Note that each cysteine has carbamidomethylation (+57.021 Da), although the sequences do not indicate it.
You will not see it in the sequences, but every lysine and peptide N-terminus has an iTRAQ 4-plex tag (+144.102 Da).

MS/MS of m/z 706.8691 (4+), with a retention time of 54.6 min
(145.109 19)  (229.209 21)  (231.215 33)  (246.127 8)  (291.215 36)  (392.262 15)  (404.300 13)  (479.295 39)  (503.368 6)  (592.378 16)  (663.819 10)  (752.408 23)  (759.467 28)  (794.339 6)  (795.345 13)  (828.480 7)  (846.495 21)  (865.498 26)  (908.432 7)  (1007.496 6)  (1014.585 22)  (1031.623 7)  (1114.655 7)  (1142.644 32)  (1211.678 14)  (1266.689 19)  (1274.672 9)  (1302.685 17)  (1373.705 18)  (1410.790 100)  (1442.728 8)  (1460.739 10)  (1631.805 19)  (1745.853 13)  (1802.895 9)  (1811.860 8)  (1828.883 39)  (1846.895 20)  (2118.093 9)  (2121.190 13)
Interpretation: INKDSPAQCASGNNTILCISTK - 99%
Mods: only the fixed ones
Formula: C109[13C]9H202N33[15N]3O39S2
Explained intensity: 59%
Backbone bonds with an ion: 16 of 21
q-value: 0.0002
From protein: Type IV pilus biogenesis and competence protein PilQ (pilQ, Q5FAD2)
Measured neutral mass: 2823.447 Da
Residues the ladder does not order: I1-D4, P6-A7, G12-N13
Interpreted peaks: [(145.109, "intact tag"), (291.215, "y1"), (392.262, "y2"), (479.295, "y3"), (592.378, "y4"), (752.408, "y5"), (759.467, "b4"), (828.480, "b5-H2O"), (846.495, "b5"), (865.498, "y6"), (1014.585, "b7"), (1142.644, "b8"), (1274.672, "a9"), (1302.685, "b9"), (1373.705, "b10"), (1442.728, "b11-H2O"), (1460.739, "b11"), (1631.805, "b13"), (1745.853, "b14"), (1828.883, "b15-H2O"), (1846.895, "b15")]

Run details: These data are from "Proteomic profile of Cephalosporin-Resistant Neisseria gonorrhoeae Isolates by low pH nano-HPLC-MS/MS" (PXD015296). Derived from Neisseria gonorrhoeae. Sample details: material: cells; medium: GC agar; time: 20 h growth; extract: whole-cell lysate, tryptic peptides; itraq channels: reference strain ATCC 49226 (114) and three cephalosporin-resistant clinical isolates (115, 116, 117). For digestion, trypsin was used. MS used: Q Exactive.